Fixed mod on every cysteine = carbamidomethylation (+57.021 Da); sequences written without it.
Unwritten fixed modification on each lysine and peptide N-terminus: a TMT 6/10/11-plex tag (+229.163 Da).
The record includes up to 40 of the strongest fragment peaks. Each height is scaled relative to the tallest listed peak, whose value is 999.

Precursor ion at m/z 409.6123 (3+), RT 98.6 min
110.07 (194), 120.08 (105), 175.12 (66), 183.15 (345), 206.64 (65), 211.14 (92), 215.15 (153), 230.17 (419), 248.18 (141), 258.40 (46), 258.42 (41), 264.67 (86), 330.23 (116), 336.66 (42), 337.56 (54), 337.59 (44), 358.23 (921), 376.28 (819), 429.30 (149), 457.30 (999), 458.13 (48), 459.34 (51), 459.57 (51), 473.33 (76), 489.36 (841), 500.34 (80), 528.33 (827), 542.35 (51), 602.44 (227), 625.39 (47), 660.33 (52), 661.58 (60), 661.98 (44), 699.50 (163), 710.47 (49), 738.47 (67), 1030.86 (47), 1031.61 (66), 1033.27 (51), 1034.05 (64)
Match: QVAPLLK
How sure: high
Elemental formula: C52[13C]8H105N11[15N]2O13 | Intensity explained: 78% | Bond coverage: 6 of 6 | Taxon: Mus musculus | Measured neutral mass: 1225.815 Da | Residues the ladder does not order: none
Ions assigned:
mz,ion
183.15,PL-CO internal
211.14,PL internal
230.17,tag ion
330.23,a1
358.23,b1
376.28,y1
429.30,a2
457.30,b2
489.36,y2
500.34,a3
528.33,b3
602.44,y3
625.39,b4
699.50,y4
710.47,a5
738.47,b5

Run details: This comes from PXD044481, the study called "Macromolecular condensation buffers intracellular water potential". Taxonomy: Mus musculus. Experimental condition: material: primary lung fibroblasts; tmt channels: control, hypoosmotic, hyperosmotic, low temperature, high temperature (duplicates) mixed in one run. Proteolysis was carried out with trypsin. Measured on Q Exactive (HCD).